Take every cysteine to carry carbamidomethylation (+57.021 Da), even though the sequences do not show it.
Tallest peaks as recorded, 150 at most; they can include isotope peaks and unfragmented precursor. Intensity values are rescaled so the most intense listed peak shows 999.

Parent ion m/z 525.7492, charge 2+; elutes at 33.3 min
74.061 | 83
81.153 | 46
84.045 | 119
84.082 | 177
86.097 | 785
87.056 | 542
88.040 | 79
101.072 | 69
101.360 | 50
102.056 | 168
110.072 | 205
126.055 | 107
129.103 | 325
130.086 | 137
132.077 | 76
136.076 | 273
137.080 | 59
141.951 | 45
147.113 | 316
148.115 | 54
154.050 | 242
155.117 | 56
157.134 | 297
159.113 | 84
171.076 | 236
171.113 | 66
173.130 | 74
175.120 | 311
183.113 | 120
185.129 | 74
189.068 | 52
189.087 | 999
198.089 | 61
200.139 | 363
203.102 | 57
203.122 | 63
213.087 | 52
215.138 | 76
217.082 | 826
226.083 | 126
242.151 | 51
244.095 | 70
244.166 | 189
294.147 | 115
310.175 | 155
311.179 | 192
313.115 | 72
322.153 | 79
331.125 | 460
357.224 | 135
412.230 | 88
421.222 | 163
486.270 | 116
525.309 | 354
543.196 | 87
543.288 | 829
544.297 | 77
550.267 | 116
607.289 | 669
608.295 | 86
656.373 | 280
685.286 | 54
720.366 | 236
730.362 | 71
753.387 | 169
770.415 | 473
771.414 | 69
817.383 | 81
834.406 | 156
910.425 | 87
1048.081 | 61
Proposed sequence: SENLGEVM[+15.9949]R - 99%
Modified residues: oxidation on M8; Molecular formula: C41H71N13O17S; Calculated monoisotopic mass: 1049.4812 Da; Bonds covered: 7 of 8; Protein match: Transmembrane 9 superfamily member (CELE_ZK858.6, B3WFW5); Taxon: Caenorhabditis elegans; Observed mass: 1049.484 Da
Ions assigned:
imm(E-H2O) 84.045
imm(L/I) 86.097
imm(N) 87.056
imm(E) 102.056
y1 175.120
a2 189.087
b2 217.082
b3-H2O 313.115
y2 322.153
b3 331.125
y3-CH4SO 357.224
y3 421.222
y4-CH4SO 486.270
y5-CH4SO 543.288
y4 550.267
y5 607.289
y5 isotope 608.295
y6-CH4SO 656.373
y6 720.366
y7-CH4SO 770.415
y7-CH4SO isotope 771.414
y7-NH3 817.383
y7 834.406

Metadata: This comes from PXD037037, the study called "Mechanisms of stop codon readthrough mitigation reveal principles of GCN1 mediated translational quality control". Species in the dataset: Caenorhabditis elegans and Homo sapiens. Protein digestion was performed with trypsin. Note that the data were acquired on Q Exactive HF with HCD fragmentation.